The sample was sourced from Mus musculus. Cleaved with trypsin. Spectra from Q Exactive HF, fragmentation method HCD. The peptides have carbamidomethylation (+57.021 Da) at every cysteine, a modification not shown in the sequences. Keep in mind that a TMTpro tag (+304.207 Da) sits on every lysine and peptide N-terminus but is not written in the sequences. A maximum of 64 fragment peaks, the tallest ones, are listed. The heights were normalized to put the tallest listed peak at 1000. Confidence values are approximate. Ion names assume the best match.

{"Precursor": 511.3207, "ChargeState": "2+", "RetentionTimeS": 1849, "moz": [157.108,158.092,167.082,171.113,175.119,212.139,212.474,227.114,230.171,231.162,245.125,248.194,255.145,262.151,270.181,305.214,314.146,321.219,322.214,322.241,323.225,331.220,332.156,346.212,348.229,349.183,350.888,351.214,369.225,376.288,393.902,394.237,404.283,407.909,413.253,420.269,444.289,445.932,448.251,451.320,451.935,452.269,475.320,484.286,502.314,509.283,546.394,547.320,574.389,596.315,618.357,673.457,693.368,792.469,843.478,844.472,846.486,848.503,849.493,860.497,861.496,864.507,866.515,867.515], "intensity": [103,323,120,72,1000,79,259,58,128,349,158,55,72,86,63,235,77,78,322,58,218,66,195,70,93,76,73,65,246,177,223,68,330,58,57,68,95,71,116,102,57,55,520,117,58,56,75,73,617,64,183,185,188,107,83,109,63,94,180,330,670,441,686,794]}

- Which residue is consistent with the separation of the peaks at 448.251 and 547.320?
  The residue mass of valine (V) is 99.068, which matches the gap of 99.069.

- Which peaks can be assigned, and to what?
    175.119 y1
  574.389 b3
  475.320 b2
  404.283 b1
  158.092 y1-NH3
  305.214 tag ion
  332.156 y3-NH3
  673.457 b4
  618.357 y6
  376.288 a1
  245.125 y2-NH3
  448.251 y4
  157.108 y1-H2O
  262.151 y2
  349.183 y3
  546.394 a3
  547.320 y5
  270.181 internal-AVV
  502.314 precursor-H2O++

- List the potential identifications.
  VAVVSSR
ID confidence: confident, 99%

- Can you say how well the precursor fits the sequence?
  Calculated m/z 511.3199 implies an error of +1.6 ppm.

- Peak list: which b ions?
  b1, b2, b3 and b4.